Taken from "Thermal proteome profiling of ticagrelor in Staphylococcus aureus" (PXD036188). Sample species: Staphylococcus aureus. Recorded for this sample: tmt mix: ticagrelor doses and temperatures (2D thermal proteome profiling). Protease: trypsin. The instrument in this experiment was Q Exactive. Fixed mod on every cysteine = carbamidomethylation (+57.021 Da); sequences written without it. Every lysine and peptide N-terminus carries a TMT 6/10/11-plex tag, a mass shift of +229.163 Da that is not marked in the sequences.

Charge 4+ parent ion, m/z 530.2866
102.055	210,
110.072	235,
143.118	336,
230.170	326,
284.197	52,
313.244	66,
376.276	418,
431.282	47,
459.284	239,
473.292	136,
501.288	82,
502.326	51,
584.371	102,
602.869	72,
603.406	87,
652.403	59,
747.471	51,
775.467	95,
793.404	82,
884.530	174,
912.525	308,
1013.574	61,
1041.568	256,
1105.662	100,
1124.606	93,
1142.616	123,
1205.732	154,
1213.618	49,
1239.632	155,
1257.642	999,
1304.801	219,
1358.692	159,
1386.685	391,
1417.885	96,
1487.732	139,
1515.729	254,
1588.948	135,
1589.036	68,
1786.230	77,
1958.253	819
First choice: RELFHETDEEINK (99%)
Chemical formula: C87[13C]8H150N22[15N]2O30
Monoisotopic mass: 2117.1159 Da
Precursor mass error: +0.7 ppm
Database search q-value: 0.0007
Observed mass: 2117.117 Da
Order not fixed by the main ion series: R1-F4, I11-N12
Fragment assignments: {"1257.64": "b8", "376.28": "y1", "1386.69": "b9", "230.17": "intact tag", "912.53": "b5", "1041.57": "b6", "1515.73": "b10", "110.07": "imm(H)", "102.06": "imm(E)", "884.53": "a5", "1358.69": "a9", "1239.63": "b8-H2O", "1487.73": "a10", "473.29": "y2-NH3", "1142.62": "b7", "775.47": "b4", "1124.61": "b7-H2O", "603.41": "y3", "793.40": "y11-H2O 2+", "1013.57": "a6", "747.47": "a4"}